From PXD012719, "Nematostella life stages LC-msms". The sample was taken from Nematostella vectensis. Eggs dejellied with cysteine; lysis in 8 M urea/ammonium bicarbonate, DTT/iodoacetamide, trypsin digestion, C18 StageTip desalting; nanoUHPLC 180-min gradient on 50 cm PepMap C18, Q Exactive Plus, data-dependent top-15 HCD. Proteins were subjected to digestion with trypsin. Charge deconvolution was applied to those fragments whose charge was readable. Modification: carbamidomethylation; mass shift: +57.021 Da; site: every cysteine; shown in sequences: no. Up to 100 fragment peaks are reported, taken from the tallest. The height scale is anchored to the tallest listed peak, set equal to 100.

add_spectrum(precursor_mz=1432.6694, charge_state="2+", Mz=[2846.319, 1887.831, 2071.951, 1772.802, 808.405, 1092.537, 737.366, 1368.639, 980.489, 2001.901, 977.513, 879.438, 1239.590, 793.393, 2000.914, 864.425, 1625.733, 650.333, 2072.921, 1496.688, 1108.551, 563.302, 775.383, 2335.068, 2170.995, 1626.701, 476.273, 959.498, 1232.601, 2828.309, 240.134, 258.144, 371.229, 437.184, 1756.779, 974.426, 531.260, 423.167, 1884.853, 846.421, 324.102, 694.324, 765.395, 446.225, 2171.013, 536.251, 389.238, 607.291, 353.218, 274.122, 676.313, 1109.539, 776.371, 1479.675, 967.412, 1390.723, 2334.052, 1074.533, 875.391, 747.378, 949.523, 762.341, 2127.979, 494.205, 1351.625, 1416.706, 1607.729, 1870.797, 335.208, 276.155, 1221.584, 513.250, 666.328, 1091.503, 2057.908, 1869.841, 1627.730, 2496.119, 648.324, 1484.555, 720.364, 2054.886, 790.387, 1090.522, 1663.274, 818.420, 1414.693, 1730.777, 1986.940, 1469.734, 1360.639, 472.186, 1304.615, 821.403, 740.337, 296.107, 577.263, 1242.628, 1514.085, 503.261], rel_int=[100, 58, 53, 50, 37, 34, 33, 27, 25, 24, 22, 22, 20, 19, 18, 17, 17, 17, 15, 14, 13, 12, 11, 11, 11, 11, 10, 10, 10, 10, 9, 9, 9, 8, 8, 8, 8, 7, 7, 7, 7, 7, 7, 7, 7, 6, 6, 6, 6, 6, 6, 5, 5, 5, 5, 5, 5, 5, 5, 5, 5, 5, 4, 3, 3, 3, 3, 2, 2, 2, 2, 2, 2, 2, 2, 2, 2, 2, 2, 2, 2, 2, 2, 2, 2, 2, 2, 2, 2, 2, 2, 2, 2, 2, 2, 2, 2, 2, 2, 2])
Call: EKLCYVALDFEQEMQTAASSSSIEK
Conf.: low, 50%
Alternatives: EKLCYVALDFEQEMQTAASSSSLEK - low, 50%
Neutral mass: 2863.324 Da
Fragment annotation, taking the likeliest candidate: b2-H2O (240.13), b2 (258.14), int LC (274.12), y2 (276.16), int CY-CO (296.11), int CY (324.10), b3-H2O (353.22), b3 (371.23), y3 (389.24), int CYV (423.17), int LCY (437.18), y4 (476.27), int CYVA (494.21), a4 (503.26), b4-H2O (513.25), b4 (531.26), int LCYV (536.25), y5 (563.30), y6 (650.33), a5 (666.33), b5-H2O (676.31), b5 (694.32), y7 (737.37), b12-NH3 2+ (740.34), a6 (765.40), b6-H2O (775.38), b6-NH3 (776.37), y8-H2O (790.39), b6 (793.39), y8 (808.41), b7-H2O (846.42), b7 (864.43), y9 (879.44), a8 (949.52), b8-H2O (959.50), b8 (977.51), y10 (980.49), b9-H2O (1074.53), y11-H2O (1090.52), y11-NH3 (1091.50), b9 (1092.54), y11 (1108.55), b10-H2O (1221.58), b10 (1239.59), b11-NH3 (1351.63), b11 (1368.64), b12-NH3 (1479.68), b12 (1496.69), b13-H2O (1607.73), b13 (1625.73), b14 (1756.78), y16 (1772.80), y17-H2O (1869.84), y17-NH3 (1870.80), b15 (1884.85), y17 (1887.83), y18 (2000.91), y18 M+1 (2001.90), y19-NH3 (2054.89), y19 (2071.95), b18 (2127.98), y20 (2171.01), y21 (2334.05), y21 M+1 (2335.07)